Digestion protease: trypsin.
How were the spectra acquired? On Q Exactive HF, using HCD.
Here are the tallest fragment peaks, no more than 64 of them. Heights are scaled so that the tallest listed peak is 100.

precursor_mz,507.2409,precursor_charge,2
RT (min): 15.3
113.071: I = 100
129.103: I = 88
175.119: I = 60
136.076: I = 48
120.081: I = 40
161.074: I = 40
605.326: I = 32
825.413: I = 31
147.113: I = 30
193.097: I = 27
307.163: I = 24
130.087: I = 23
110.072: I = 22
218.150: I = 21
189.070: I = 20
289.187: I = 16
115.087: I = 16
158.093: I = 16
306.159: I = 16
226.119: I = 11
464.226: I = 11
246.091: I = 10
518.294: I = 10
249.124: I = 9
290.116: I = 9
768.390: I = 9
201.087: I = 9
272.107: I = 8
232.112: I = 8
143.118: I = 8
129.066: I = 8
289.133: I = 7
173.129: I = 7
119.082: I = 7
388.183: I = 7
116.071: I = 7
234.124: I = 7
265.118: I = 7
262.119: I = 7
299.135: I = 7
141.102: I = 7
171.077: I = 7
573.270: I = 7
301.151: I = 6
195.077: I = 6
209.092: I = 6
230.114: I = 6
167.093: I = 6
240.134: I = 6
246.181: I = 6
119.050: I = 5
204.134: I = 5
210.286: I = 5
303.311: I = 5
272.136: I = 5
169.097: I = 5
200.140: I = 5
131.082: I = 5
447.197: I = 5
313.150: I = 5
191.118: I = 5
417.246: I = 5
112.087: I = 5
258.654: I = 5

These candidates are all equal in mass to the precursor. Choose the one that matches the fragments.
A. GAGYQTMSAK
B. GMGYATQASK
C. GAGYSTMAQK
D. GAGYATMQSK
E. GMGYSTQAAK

E fits best. b and y ions that find a matching peak: 3 for A, 6 for B, 2 for C, 2 for D and 10 for E.

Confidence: 99%
Matched peaks: 129.103 y1-H2O; 136.076 Y immonium; 161.074 a2; 605.326 y6; 825.413 y8; 147.113 y1; 130.087 y1-NH3; 218.150 y2; 189.070 b2; 289.187 y3; 246.091 b3; 518.294 y5; 768.390 y7; 388.183 internal STQA; 301.151 internal TQA; 200.140 y2-H2O; 417.246 y4